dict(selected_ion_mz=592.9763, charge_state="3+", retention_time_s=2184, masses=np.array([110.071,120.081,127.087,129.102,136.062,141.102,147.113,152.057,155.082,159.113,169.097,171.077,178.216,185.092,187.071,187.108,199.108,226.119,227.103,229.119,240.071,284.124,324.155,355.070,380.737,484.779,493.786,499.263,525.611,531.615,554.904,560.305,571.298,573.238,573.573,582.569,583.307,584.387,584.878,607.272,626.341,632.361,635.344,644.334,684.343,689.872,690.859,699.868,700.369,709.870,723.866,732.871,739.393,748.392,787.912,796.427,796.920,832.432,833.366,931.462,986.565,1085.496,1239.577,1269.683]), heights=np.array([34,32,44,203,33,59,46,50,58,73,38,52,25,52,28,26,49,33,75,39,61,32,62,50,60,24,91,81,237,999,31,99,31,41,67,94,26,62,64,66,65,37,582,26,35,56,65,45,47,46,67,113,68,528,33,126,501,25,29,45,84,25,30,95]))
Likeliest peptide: [Acetyl]-AAPPEPGEPEERKSLK 99%
PTMs: acetylation on the N-terminus | Chemical formula: C77H125N21O27 | Theoretical neutral mass: 1775.9054 Da | Bonds covered: 8 of 15 | Species: Homo sapiens | Residues whose order the peaks leave open: P6-E8, P9-E10, E11-L15
Peak identities:
- y1-H2O, 129.102
- y1, 147.113
- b2, 185.092
- internal EPG, 284.124
- internal PPE, 324.155
- y6++, 380.737
- y8-H2O++, 484.779
- y8++, 493.786
- y13+++, 499.263
- y14+++, 531.615
- internal PPEPGE, 607.272
- y11-H2O++, 626.341
- y11++, 635.344
- y12-H2O++, 690.859
- y12++, 699.868
- y12++ 13C, 700.369
- y13-H2O++, 739.393
- y13++, 748.392
- y14-H2O++, 787.912
- y14++, 796.920
- y15++, 832.432
- y8, 986.565
- y11, 1269.683

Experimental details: Derived from Homo sapiens. Conditions of this sample: extract: HLA-I bound peptides (immunoprecipitation). Keep in mind that nobody digested this sample with a protease before measuring it. Peptides were fragmented with HCD and the spectra were recorded on Orbitrap Fusion Lumos.